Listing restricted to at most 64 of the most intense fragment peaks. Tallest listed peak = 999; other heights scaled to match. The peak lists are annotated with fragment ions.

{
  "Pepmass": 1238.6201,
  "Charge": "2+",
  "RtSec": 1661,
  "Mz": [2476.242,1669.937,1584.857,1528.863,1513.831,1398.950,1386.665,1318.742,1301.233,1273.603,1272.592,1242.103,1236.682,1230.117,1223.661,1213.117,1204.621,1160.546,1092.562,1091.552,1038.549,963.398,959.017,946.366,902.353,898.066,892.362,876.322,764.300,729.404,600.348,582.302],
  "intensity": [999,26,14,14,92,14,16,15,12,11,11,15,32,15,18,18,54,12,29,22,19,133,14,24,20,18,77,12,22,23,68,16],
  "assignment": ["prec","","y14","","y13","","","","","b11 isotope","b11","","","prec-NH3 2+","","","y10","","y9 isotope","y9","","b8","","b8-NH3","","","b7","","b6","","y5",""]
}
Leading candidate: (+57.02)-YGWNDAQAPVIIQSFEPTNLR (long shot, 35%); or anything else (likely, 65%)

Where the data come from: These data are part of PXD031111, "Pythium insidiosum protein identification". The sample under study is from Pythium sp. PV So7. Sample details: strain: Pi-S; material: cell-free culture filtrate; medium: Sabouraud dextrose broth; time: 7 days; treatment: 37 °C (body temperature). Proteins were digested with trypsin. The peptides were measured on Bruker Daltonics micrOTOF series.